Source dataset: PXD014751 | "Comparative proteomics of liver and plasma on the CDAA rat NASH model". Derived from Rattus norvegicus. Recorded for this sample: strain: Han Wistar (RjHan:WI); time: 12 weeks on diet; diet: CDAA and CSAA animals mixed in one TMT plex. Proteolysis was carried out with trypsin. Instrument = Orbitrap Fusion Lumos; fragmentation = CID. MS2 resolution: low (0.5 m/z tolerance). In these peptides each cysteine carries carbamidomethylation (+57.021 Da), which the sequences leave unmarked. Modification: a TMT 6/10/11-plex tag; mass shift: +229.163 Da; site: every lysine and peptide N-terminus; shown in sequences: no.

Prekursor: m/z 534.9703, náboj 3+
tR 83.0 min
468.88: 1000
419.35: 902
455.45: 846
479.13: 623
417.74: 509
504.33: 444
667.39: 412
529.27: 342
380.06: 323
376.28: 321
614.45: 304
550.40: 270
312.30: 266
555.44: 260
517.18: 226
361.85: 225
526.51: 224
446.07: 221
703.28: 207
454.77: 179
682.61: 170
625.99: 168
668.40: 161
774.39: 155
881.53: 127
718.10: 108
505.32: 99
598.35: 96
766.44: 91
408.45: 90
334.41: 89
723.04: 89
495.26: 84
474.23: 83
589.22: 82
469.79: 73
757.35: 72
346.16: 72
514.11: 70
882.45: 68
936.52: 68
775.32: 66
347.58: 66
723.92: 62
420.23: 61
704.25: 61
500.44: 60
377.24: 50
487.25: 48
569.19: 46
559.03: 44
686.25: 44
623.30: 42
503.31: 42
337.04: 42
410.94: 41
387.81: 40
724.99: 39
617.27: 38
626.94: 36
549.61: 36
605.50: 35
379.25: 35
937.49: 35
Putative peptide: QHQVDVYQK - very high, 99%
Modifications: only the fixed ones
Formula: C66[13C]8H117N17[15N]2O20
Monoisotopic mass: 1601.8931 Da
Species: Rattus norvegicus
Observed mass: 1601.889 Da
Residues the ladder does not order: Q1-H2
Annotation:
* 468.88 = b(6)(2+)
* 419.35 = b(5)(2+)
* 504.33 = y(2)
* 667.39 = y(3)
* 529.27 = parent-H2O(3+)
* 376.28 = y(1)
* 614.45 = b(8)(2+)
* 550.40 = b(7)(2+)
* 312.30 = b(3)(2+)
* 361.85 = b(4)(2+)
* 668.40 = y(3) M+1
* 881.53 = y(5)
* 505.32 = y(2) M+1
* 766.44 = y(4)
* 334.41 = y(3)(2+)
* 495.26 = b(2)
* 882.45 = y(5) M+1
* 936.52 = b(6)
* 377.24 = y(1) M+1
* 937.49 = b(6) M+1